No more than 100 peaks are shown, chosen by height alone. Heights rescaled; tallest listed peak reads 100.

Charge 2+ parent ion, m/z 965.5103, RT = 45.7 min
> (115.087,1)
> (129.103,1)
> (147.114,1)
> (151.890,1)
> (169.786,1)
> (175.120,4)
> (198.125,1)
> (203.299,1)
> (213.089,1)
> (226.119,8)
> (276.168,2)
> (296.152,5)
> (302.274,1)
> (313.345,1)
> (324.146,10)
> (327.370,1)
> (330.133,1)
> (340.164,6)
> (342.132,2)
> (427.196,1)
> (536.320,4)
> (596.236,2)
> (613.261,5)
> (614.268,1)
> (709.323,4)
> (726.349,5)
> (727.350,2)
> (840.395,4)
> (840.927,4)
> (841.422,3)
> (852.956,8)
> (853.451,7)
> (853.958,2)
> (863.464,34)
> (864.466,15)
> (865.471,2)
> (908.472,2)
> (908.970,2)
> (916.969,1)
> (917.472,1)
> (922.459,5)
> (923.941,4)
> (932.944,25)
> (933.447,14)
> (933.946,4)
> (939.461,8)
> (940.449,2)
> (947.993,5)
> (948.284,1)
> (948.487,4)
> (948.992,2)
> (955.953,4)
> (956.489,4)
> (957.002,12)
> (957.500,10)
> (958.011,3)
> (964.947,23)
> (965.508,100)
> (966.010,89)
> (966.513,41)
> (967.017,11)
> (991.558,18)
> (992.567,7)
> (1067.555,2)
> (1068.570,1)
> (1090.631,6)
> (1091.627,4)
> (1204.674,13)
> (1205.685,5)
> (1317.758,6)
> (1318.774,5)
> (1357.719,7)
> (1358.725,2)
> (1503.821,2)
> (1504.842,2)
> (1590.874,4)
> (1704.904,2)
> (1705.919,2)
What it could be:
- PQNSGEINVKPTEFITR (0.99)
Mods: none
Calculated monoisotopic mass: 1928.9956 Da
Share of listed intensity explained: 75%
From protein: Basic helix-loop-helix ARNT-like protein 2 (BMAL2, Q8WYA1)
Residues: 358-374
Species: Homo sapiens
Labelled peaks:
175.120 → y1
276.168 → y2
536.320 → y4
863.464 → y7
991.558 → y8
1090.631 → y9
1204.674 → y10
1317.758 → y11
1503.821 → y13
1590.874 → y14
1704.904 → y15
852.956 → y15^2
226.119 → b2
340.164 → b3
427.196 → b4
613.261 → b6
726.349 → b7
840.395 → b8
939.461 → b9
1067.555 → b10
908.472 → y16-NH3^2
596.236 → b6-NH3
709.323 → b7-NH3
198.125 → a2
957.002 → prec-NH3^2
965.508 → prec^2
614.268 → b6 iso1
727.350 → b7 iso1
853.451 → y15^2 iso1
853.958 → y15^2 iso2
864.466 → y7 iso1
865.471 → y7 iso2
908.970 → y16-NH3^2 iso1
957.500 → prec-NH3^2 iso1
966.010 → prec^2 iso1
966.513 → prec^2 iso2
967.017 → prec^2 iso3
992.567 → y8 iso1
1091.627 → y9 iso1
1205.685 → y10 iso1
1705.919 → y15 iso1

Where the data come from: Sample source (organism): Homo sapiens. The experiment used HCD for fragmentation.